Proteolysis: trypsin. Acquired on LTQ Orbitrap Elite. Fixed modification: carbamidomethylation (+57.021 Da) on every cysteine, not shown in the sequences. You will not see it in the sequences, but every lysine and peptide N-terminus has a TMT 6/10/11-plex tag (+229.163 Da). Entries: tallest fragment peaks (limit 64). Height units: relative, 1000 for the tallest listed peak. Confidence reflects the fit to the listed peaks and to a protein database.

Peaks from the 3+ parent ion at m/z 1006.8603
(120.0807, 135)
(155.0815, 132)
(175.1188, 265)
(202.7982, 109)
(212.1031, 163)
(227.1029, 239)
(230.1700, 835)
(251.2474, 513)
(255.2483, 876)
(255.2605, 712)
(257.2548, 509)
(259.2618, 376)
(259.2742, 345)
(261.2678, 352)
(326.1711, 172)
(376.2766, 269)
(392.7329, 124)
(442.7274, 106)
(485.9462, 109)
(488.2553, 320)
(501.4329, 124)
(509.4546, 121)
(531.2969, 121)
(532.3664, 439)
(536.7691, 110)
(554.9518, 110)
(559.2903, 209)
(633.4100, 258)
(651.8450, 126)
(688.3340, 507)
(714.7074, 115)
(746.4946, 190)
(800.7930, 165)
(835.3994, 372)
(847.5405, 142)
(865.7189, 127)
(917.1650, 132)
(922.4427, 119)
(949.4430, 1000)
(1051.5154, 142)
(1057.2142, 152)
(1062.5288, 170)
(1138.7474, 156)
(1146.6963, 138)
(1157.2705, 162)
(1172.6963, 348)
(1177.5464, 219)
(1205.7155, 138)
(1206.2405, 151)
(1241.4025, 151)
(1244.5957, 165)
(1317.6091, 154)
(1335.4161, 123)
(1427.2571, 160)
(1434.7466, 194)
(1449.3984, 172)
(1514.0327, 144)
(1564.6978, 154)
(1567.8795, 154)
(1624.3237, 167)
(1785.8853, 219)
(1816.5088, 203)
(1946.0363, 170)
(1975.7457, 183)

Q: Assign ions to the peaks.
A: 376.2766 -> y1, 532.3664 -> y3, 633.4100 -> y4, 746.4946 -> y5, 847.5405 -> y6, 1172.6963 -> y9, 488.2553 -> b2, 559.2903 -> b3, 688.3340 -> b4, 835.3994 -> b5, 949.4430 -> b6, 1062.5288 -> b7, 1177.5464 -> b8, 1317.6091 -> b10-H2O, 531.2969 -> a3, 212.1031 -> internal GPG, 326.1711 -> internal PEV, 120.0807 -> F immonium, 230.1700 -> whole tag

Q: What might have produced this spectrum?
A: EEAEFNIDGTQAGPGTPEVTLTGVK (confident, 99%)

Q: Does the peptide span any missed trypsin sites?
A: None were missed.

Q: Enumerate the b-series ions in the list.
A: b2, b3, b4, b5, b6, b7 and b8.